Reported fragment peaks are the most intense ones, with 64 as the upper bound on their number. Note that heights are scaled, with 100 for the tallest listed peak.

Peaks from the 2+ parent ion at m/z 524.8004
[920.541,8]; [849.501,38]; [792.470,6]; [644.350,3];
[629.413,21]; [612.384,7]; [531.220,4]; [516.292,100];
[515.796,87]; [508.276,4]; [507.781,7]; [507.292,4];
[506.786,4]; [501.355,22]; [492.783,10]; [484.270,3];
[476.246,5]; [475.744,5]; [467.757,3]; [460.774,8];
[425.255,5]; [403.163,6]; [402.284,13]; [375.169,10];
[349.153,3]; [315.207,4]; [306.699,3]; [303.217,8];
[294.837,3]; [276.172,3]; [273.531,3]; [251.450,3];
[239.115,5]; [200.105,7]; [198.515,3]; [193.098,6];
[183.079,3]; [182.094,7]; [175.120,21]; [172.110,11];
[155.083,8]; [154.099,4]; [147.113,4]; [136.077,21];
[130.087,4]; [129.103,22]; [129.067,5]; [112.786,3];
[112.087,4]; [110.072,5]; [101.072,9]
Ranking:
1. QAGYQVVKR | 99%
PTMs: none | Theoretical neutral mass: 1047.5825 Da | Mass error: +3.5 ppm | Explained intensity: 77% | Residues whose order the peaks leave open: none
Labelled peaks: y1 (175.120) | y2 (303.217) | y3 (402.284) | y4 (501.355) | y5 (629.413) | y5++ (315.207) | y6 (792.470) | y7 (849.501) | y7++ (425.255) | y8 (920.541) | y8++ (460.774) | b2 (200.105) | y5-NH3 (612.384) | y5-NH3++ (306.699) | b2-H2O (182.094) | b2-NH3 (183.079) | b3-H2O (239.115) | b4-NH3 (403.163) | b5-NH3 (531.220) | a1 (101.072) | a2 (172.110) | prec-H2O++ (515.796) | prec-NH3++ (516.292) | AG internal (129.067) | GYQ internal (349.153) | imm(R-NH3) (112.087) | imm(Y) (136.077)

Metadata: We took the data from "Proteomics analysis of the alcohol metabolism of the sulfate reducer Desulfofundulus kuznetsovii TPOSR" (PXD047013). Taxonomy: Desulfofundulus sp. TPOSR. Experimental condition: strain: TPOSR (DSM 110707); genome: GCF_011393055.1; material: cells; treatment: lactate (20 mM) as electron donor; time: mid-exponential phase. The peptides result from digestion with trypsin. Mass spectrometer: Orbitrap Exploris 480. Fragmentation method: HCD.